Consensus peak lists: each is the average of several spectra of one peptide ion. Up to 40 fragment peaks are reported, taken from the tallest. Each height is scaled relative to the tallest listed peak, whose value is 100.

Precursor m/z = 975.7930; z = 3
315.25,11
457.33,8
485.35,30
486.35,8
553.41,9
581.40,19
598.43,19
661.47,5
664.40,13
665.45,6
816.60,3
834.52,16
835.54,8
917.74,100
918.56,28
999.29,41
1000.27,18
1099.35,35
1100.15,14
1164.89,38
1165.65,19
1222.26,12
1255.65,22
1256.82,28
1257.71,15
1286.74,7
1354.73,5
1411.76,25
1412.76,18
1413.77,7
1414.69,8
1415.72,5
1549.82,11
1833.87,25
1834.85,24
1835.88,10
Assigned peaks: 664.40 (y5); 834.52 (y7); 1255.65 (y10); 1354.73 (y11); 1411.76 (y12); 1833.87 (y16); 999.29 (y17^2+); 1099.35 (y19^2+); 1164.89 (y20^2+); 1256.82 (y22^2+); 485.35 (b5); 598.43 (b6); 581.40 (b6-17); 315.25 (a3); 457.33 (a5); 917.74 (y16^2+ or b17^2+); 486.35 (b5 M+1); 665.45 (y5 M+1); 835.54 (y7 M+1); 1412.76 (y12 M+1); 1834.85 (y16 M+1)
Candidate peptides:
1. DNLAALMVTYPSTHGVYEEGIDEIC(+57.02)K (probable)
Modifications: carbamidomethylation on C25; Bonds covered: 11 of 25

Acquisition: organism=Zea mays. Fragment ions were generated by HCD. Fragment m/z values are accurate only to about 0.5.